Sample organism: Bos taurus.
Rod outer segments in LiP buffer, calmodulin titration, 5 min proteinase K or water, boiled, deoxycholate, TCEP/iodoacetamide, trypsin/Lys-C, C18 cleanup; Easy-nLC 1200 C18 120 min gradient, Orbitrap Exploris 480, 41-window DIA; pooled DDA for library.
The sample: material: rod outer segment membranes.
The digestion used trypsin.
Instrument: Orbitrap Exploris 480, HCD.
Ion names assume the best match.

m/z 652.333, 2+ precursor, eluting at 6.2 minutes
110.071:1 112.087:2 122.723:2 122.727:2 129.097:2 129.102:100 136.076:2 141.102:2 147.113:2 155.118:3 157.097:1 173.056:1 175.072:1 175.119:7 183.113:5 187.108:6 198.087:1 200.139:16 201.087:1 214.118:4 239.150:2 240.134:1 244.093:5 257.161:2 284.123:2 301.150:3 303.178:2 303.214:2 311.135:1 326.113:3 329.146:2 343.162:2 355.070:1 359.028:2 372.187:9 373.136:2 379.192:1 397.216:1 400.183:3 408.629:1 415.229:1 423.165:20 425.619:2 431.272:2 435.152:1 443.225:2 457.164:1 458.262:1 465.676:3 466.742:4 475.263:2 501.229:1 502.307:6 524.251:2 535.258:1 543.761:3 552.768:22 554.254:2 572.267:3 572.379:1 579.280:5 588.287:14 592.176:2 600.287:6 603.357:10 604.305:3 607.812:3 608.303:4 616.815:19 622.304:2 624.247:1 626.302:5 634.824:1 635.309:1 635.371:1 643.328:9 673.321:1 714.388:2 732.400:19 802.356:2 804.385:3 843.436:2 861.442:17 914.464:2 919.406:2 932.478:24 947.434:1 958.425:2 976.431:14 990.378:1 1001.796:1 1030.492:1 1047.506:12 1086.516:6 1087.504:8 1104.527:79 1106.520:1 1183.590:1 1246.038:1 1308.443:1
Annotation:
147.113  y(1)
303.214  y(2)
431.272  y(3)
502.307  y(4)
603.357  y(5)
732.400  y(6)
861.442  y(7)
932.478  y(8)
466.742  y(8)^2
1047.506  y(9)
524.251  y(9)^2
1104.527  y(10)
552.768  y(10)^2
616.815  y(11)^2
200.139  b(2)
257.161  b(3)
372.187  b(4)
443.225  b(5)
572.267  b(6)
802.356  b(8)
501.229  b(10)^2
579.280  b(11)^2
129.102  y(1)-18
714.388  y(6)-18
843.436  y(7)-18
914.464  y(8)-18
1086.516  y(10)-18
1087.504  y(10)-17
543.761  y(10)-18^2
607.812  y(11)-18^2
608.303  y(11)-17^2
183.113  b(2)-17
239.150  b(3)-18
240.134  b(3)-17
554.254  b(6)-18
415.229  a(5)
643.328  parent-18^2
173.056  int GD
201.087  int AE
244.093  int GDA
301.150  int KGD
373.136  int GDAE
112.087  imm. R-17
Leading candidate: AKGDAEETAQRK, very strong, 99%
PTMs: none; Elemental formula: C52H90N18O21; Calculated monoisotopic mass: 1302.6528 Da; Intensity explained: 73%; Backbone bonds with an ion: 11 of 11; Protein match: Protein 4.1 (EPB41L2, A0A3Q1LWK1); Protein positions: 125-136; Species: Bos taurus; Precursor neutral mass: 1302.651 Da